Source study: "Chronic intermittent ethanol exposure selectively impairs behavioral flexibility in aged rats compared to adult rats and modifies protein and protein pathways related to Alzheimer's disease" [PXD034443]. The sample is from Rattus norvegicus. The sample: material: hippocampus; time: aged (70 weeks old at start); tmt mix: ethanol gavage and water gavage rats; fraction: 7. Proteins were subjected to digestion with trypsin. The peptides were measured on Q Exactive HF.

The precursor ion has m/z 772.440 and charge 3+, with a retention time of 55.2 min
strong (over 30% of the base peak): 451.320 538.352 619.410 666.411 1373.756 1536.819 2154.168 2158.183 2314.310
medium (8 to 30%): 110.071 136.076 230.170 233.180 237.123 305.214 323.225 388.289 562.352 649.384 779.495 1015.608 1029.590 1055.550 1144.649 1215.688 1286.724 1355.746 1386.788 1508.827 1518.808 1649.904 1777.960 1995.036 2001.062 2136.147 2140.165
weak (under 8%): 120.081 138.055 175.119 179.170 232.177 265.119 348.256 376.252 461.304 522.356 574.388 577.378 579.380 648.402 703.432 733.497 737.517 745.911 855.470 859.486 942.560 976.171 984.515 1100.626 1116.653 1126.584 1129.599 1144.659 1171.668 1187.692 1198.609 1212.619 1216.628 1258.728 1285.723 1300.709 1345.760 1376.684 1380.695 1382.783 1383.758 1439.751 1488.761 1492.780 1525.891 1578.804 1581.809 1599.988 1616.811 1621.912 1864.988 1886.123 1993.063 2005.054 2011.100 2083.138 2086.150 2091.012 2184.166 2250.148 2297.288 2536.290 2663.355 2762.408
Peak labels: 136.076 -> immonium Y, 305.214 -> intact tag, 451.320 -> y1+, 538.352 -> y2+, 648.402 -> y3-H2O+, 649.384 -> y3-NH3+, 666.411 -> y3+, 737.517 -> b1+, 779.495 -> y4+, 942.560 -> y5+, 1015.608 -> b3+, 1029.590 -> y6+, 1100.626 -> y7+, 1116.653 -> a4+, 1144.649 -> b4+, 1171.668 -> y8+, 1187.692 -> a5+, 1215.688 -> b5+, 1258.728 -> a6+, 1286.724 -> b6+, 1300.709 -> y9+, 1345.760 -> a7+, 1355.746 -> b7-H2O+, 1373.756 -> b7+, 1508.827 -> a8+, 1518.808 -> b8-H2O+, 1536.819 -> b8+, 1578.804 -> y11+, 1621.912 -> a9+, 1649.904 -> b9+, 1777.960 -> b10+, 1864.988 -> b11+
Best match: (tmtpro)-K(tmtpro)YDEAASYIQSK(tmtpro)
Conf.: firm
Modified residues: a TMTpro tag on the N-terminus, a TMTpro tag on K1 and a TMTpro tag on K12 | Share of listed intensity explained: 43% | Bond coverage: 10 of 11 | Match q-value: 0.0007 | Observed mass: 2314.298 Da | Specificity: one end was not made by the enzyme